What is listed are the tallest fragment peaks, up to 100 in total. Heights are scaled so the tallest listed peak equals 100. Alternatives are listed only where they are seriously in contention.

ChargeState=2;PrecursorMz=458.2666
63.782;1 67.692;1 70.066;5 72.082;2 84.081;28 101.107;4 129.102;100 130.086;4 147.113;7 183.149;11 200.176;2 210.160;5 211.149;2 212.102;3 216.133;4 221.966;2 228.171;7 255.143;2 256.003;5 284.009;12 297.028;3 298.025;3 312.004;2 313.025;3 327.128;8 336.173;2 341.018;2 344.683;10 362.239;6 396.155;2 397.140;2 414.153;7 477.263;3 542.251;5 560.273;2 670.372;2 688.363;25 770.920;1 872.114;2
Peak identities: y1 (147.113), y3 (362.239), y4 (477.263), y6 (688.363), y6^2 (344.683), b2 (228.171), y1-H2O (129.102), y1-NH3 (130.086), y6-NH3^2 (336.173), b2-H2O (210.160), a1 (101.107), a2 (200.176), internal PND (327.128), immonium P (70.066), immonium V (72.082), immonium K-NH3 (84.081)
Assignment: KVPNDSKK (confident)
Calculated monoisotopic mass: 914.5185 Da
Explained intensity: 73%
Cleavages seen: 4 of 7
Protein match: PTS system mannose-specific EIIAB component (manL, A0A0H2ZLY8)
Species: Streptococcus pneumoniae

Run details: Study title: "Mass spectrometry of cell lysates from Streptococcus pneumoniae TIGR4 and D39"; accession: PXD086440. Species in the dataset: Streptococcus pneumoniae TIGR4 and Streptococcus pneumoniae D39. Sample conditions: strain: D39; genotype: wild type; material: cell lysate; extract: size-exclusion fractions 4-5, >10 kDa, SDS-PAGE band. Proteins were subjected to digestion with trypsin. Instrument: Q Exactive HF, HCD.